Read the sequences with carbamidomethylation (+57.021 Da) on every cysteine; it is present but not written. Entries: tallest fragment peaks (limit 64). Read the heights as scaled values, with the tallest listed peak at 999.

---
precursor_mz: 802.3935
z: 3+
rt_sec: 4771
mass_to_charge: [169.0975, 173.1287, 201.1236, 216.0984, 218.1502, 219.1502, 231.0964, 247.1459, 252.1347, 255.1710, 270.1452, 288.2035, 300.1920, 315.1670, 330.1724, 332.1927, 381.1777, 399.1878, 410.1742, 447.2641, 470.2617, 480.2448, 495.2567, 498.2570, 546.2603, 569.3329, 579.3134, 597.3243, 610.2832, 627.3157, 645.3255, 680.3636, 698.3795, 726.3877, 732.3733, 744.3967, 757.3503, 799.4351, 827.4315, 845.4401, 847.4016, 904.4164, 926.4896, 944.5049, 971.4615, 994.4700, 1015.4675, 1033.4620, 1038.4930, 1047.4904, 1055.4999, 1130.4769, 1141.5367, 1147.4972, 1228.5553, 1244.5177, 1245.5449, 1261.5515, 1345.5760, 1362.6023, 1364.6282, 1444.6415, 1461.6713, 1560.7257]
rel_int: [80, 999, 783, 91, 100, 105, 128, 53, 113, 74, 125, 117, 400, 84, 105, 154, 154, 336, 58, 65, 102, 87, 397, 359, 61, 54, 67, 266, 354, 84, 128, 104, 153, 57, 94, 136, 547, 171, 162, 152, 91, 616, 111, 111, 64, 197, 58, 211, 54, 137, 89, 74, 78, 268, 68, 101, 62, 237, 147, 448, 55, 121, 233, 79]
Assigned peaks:
* 218.1502 = y2 +AK
* 332.1927 = y3 +N
* 495.2567 = y4 +Y
* 610.2832 = y5 +D
* 757.3503 = y6 +F
* 904.4164 = y7 +F
* 1033.4620 = y8 +E
* 1147.4972 = y9 +N
* 1261.5515 = y10 +N
* 1362.6023 = y11 +T
* 1461.6713 = y12 +V
* 1560.7257 = y13 +V
* 201.1236 = b2 +TV
* 300.1920 = b3 +V
* 447.2641 = b4 +F
* 845.4401 = b8
* 944.5049 = b9 +V
* 315.1670 = y3-NH3
* 1130.4769 = y9-NH3
* 1244.5177 = y10-NH3
* 1345.5760 = y11-NH3
* 1444.6415 = y12-NH3
* 698.3795 = b7-H2O
* 827.4315 = b8-H2O
* 926.4896 = b9-H2O
* 173.1287 = a2
* 169.0975 = PA internal
* 216.0984 = TN internal
* 219.1502 = VF-CO internal
* 231.0964 = TE internal
* 247.1459 = VF internal
* 252.1347 = PAT-H2O internal
* 270.1452 = PAT internal
* 399.1878 = PATE internal
* 410.1742 = FFD internal
* 498.2570 = PATEV internal
* 597.3243 = PATEVV internal
Candidates, best first:
- TVVFPATEVVTNNEFFDYNAK (99%)
PTMs: none; Elemental formula: C111H161N25O35; Calculated monoisotopic mass: 2404.1587 Da; Precursor error: -0.0 ppm; Protein: D-alanine--D-alanine ligase (ddl, D8DU60); Position in protein: 217-237; Observed mass: 2404.159 Da

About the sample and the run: Organism: Segatella baroniae B14. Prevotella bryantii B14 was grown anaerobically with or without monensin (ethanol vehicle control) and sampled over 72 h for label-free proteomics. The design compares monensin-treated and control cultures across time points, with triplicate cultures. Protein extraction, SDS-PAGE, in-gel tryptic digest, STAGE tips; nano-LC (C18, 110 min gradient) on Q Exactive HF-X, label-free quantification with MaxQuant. Sample conditions: strain: B14; material: cells; medium: M2-B. Digestion of the proteins employed trypsin. The technique used to fragment the peptides was HCD.